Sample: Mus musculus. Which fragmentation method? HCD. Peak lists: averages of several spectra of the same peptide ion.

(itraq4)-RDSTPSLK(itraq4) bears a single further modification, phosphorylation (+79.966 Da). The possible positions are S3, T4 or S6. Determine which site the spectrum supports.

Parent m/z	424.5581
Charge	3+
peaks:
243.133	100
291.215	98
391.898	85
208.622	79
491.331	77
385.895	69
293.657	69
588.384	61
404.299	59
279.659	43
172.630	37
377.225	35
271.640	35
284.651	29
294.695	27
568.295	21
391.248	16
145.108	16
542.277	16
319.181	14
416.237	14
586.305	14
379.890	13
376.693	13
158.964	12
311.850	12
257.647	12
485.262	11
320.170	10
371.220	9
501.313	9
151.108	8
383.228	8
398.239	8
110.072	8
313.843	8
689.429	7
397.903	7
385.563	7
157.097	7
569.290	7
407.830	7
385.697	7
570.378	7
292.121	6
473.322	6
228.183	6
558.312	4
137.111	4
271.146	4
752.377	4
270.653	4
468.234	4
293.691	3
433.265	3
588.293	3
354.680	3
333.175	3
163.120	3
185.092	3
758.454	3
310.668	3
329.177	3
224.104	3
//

Answer: S3 ((itraq4)-RDS(ph)TPSLK(itraq4)). Take b3++ at 292.121 and y5 at 689.429: this evidence fits S3 and not T4. The site that agrees with y4++ at 294.695, y3 at 491.331 and y4 at 588.384 is S3 and not S6.

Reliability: near certain, 98%
Peak labels: y1 291.215 | y2 404.299 | y3 491.331 | y4 588.384 | y4++ 294.695 | y5 689.429 | b1++ 151.108 | b2 416.237 | b2++ 208.622 | b3++ 292.121 | y3-H2O 473.322 | y4-H2O 570.378 | y6-H3PO4 758.454 | b3-H3PO4 485.262 | b3-H3PO4++ 243.133 | b4-H3PO4 586.305 | b4-H3PO4++ 293.657 | b6-H3PO4++ 385.697 | prec-H3PO4+++ 391.898 | PS-CO internal 157.097 | PS internal 185.092 | tag ion 145.108